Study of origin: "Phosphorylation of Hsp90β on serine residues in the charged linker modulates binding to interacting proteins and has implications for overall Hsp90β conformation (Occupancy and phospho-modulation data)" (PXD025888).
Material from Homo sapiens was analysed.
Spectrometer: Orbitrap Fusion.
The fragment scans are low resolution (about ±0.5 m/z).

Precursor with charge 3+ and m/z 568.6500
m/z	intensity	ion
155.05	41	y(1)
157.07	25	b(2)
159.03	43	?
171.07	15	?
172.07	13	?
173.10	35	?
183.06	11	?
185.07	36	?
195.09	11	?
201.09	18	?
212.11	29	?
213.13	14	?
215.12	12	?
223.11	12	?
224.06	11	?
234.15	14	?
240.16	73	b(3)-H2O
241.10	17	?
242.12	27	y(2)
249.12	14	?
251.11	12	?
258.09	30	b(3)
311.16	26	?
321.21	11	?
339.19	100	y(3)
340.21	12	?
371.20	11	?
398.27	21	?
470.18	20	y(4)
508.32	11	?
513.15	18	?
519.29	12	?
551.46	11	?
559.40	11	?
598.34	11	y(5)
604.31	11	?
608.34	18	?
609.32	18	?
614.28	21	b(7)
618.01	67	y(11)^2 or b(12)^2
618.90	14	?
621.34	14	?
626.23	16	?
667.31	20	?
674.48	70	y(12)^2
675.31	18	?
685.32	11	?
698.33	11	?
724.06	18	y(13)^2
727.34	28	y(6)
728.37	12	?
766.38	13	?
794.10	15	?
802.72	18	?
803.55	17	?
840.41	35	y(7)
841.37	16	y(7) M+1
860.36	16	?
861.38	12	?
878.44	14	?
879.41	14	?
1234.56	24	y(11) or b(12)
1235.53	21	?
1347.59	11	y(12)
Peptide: VGTVIGSNK[Label:13C(6)15N(2)]LEQMPSK[Label:13C(6)15N(2)]
P(correct): 99%
Close rivals: none found
Modified residues: a heavy SILAC label on K9 and a heavy SILAC label on K16
Molecular formula: C60[13C]12H126N16[15N]4O24S
Calculated mass: 1702.9259 Da
Matched intensity: 45%
Protein match: Poly [ADP-ribose] polymerase 1 (PARP1, P09874)
Location: 592-607
Species: Homo sapiens